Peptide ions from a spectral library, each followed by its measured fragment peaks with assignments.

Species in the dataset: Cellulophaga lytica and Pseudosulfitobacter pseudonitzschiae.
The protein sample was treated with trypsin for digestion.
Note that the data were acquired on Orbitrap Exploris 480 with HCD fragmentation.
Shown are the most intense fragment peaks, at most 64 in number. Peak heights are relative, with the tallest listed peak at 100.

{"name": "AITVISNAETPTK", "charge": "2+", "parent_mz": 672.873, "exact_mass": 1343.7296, "ions": {"106.717": 2,"106.726": 3,"128.951": 1,"147.113": [3, "y_1"],"157.134": [47, "a_2"],"173.129": [22, "int TV-28"],"183.113": [2, "int TV-18"],"185.129": [30, "b_2"],"185.163": [2, "int VI-28"],"199.108": [2, "int TP"],"201.124": [19, "int TV"],"201.145": 2,"213.160": [2, "int VI"],"215.140": [2, "int IT"],"241.155": 2,"242.151": 2,"248.161": [3, "y_2"],"268.166": [37, "b_3-18"],"268.202": 2,"286.137": 2,"286.177": [33, "b_3"],"296.198": [2, "int ITV-18"],"313.225": 1,"314.208": [4, "int ITV"],"327.204": [3, "y_3-18"],"339.240": 8,"345.214": [40, "y_3"],"357.249": [5, "a_4"],"367.234": [40, "b_4-18"],"367.293": 2,"381.250": 2,"385.245": [19, "b_4"],"402.164": [3, "int SNAE"],"428.254": [2, "y_4-18"],"436.261": 2,"446.261": [24, "y_4"],"480.317": [2, "b_5-18"],"480.753": [3, "y_9^2"],"485.197": 2,"498.325": [3, "b_5"],"503.211": 2,"557.291": [2, "y_5-18"],"560.161": 2,"567.345": [2, "b_6-18"],"575.304": [7, "y_5"],"585.362": [2, "b_6"],"598.286": 2,"646.342": [10, "y_6"],"663.865": [3, "p-18^2"],"715.359": 1,"743.367": 2,"760.384": [23, "y_7"],"774.417": 2,"816.411": 2,"829.404": [6, "y_8-18"],"830.397": [4, "y_8-17"],"847.416": [95, "y_8"],"942.498": [6, "y_9-18"],"943.485": 4,"960.308": 2,"960.500": [100, "y_9"],"1059.569": [25, "y_10"],"1142.608": [4, "y_11-18"],"1160.617": [48, "y_11"]}}
Confidence in the match: 99%